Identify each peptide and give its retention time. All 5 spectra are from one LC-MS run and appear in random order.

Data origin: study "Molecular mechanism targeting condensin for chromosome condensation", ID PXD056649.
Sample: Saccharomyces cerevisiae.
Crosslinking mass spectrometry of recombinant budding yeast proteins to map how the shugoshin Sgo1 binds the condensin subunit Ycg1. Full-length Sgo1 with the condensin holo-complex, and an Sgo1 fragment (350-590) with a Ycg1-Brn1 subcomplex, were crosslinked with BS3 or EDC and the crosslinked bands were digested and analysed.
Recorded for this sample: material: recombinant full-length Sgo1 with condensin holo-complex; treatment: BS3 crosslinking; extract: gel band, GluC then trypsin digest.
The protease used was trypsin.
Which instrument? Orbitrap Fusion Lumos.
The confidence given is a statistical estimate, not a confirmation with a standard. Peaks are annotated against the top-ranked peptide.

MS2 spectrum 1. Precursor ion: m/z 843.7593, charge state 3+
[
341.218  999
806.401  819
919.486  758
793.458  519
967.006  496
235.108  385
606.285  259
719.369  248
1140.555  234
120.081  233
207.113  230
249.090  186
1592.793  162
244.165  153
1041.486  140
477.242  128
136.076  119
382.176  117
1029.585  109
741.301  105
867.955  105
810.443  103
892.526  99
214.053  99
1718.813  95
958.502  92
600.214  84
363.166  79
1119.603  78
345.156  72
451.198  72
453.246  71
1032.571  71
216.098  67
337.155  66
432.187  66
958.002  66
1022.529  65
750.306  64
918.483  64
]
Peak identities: 244.165 y2 +PK | 341.218 y3 +P | 793.458 y7 | 892.526 y8 +V | 1029.585 y9 +H | 810.443 y15^2 | 867.955 y16^2 +N[Deamidated] | 918.483 y17^2 +T | 967.006 y18^2 +P | 235.108 b2 +YA | 382.176 b3 +F | 958.002 y18-18^2 | 1022.529 y19-17^2 | 451.198 b4-18 | 1718.813 b16-18 | 207.113 a2 | 216.098 SQ internal | 345.156 FSQ-18 internal | 363.166 FSQ internal | 453.246 PNLQ internal | 120.081 F immonium | 136.076 Y immonium | 958.502 y18-18^2 13C
Hits: {"YAFSQPTN[Deamidated]STTTSLHVPNLQPPK": 0.98}
Eluted at 87.3 min

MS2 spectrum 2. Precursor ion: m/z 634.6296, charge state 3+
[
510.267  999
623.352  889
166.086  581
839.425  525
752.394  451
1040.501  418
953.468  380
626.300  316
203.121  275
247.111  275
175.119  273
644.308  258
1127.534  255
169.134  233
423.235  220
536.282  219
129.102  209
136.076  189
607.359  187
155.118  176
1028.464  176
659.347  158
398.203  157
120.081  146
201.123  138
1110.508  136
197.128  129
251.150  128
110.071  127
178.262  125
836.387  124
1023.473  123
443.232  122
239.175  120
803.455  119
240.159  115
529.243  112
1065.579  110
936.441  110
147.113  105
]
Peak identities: 175.119 y1 +R | 423.235 y3 +FT | 510.267 y4 +S | 623.352 y5 +I | 752.394 y6 +E | 839.425 y7 +S | 953.468 y8 +N | 1040.501 y9 +S | 1127.534 y10 +S | 247.111 b2 +VM[Oxidation] | 443.232 b4 +PV | 644.308 b6 +SN | 936.441 y8-17 | 1023.473 y9-17 | 1110.508 y10-17 | 626.300 b6-18 | 169.134 PV-28 internal | 197.128 PV internal | 201.123 IS internal | 398.203 PVSN internal | 529.243 PVSNM internal | 120.081 F immonium
Hits: {"VM[Oxidation]PVSNMSSNSEISFTR": 0.99}
Eluted at 77.1 min

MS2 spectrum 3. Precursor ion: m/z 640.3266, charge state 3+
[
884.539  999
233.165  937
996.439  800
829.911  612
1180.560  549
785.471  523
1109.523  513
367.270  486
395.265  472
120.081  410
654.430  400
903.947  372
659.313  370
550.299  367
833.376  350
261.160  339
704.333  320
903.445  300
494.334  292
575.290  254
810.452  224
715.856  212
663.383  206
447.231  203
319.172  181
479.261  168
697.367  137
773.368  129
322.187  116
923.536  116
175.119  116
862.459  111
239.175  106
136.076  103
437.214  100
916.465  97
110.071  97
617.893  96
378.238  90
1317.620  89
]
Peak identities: 175.119 y1 +R | 319.172 y3 +GS | 447.231 y4 +Q | 575.290 y5 +Q | 704.333 y6 +E | 833.376 y7 +E | 996.439 y8 +Y | 1109.523 y9 +I | 1180.560 y10 +A | 1317.620 y11 +H | 659.313 y11^2 | 715.856 y12^2 +I | 773.368 y13^2 +D | 829.911 y14^2 +L | 903.445 y15^2 +F | 261.160 b2 +LF | 810.452 b7 | 923.536 b8 +I | 233.165 a2 | 322.187 IHA internal | 437.214 DIHA internal | 479.261 LDIH internal | 110.071 H immonium | 120.081 F immonium | 136.076 Y immonium | 903.947 y15^2 13C
Hits: {"LFLDIHAIYEEQQGSR": 0.99}
Eluted at 94.0 min

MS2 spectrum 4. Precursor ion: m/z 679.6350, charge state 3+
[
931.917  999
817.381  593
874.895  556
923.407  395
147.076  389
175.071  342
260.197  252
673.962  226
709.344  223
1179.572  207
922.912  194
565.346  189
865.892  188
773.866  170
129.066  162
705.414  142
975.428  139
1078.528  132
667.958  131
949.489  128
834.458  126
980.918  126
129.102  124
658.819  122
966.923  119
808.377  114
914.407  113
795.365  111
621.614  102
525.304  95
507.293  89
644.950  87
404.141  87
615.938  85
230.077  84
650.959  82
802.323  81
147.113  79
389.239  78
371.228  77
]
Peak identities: 147.113 y1 +K | 260.197 y2 +L | 389.239 y3 +E | 705.414 y6 +STK | 834.458 y7 +E | 949.489 y8 +D | 1078.528 y9 +E | 1179.572 y10 +T | 658.819 y11^2 +H | 709.344 y12^2 +T | 773.866 y13^2 +E | 817.381 y14^2 +S | 874.895 y15^2 +D | 931.917 y16^2 +N | 621.614 y16^3 | 975.428 y17^2 +S | 175.071 b2 +SS | 404.141 b4 +ND | 129.102 y1-18 | 371.228 y3-18 | 808.377 y14-18^2 | 865.892 y15-18^2 | 922.912 y16-18^2 | 923.407 y16-17^2 | 966.923 y17-17^2 | 147.076 a2 | 673.962 p-17^3 | 230.077 ND internal
Hits: {"SSNDSETHTEDESTKELK": 0.99}
Eluted at 37.5 min

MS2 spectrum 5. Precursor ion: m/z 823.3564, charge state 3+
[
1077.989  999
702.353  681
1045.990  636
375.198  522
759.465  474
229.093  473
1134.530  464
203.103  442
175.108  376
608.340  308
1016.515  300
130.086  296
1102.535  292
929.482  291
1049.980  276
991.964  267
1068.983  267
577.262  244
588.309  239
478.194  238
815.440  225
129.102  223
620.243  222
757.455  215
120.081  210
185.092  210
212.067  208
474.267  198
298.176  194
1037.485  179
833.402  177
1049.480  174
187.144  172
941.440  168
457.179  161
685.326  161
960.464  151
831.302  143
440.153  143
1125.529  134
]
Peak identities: 375.198 y3 +NNK | 474.267 y4 +V | 588.309 y5 +N | 702.353 y6 +N | 815.440 y7 +I | 929.482 y8 +N | 1016.515 y9 +S | 229.093 b2 +NN | 457.179 b4 +NN | 620.243 b5 +Y | 129.102 y1-18 | 130.086 y1-17 | 685.326 y6-17 | 212.067 b2-17 | 440.153 b4-17 | 831.302 b7-17 | 120.081 F immonium
Hits: {"NNNNYNNFDNNNSNINNVNNK": 0.99}
Eluted at 57.1 min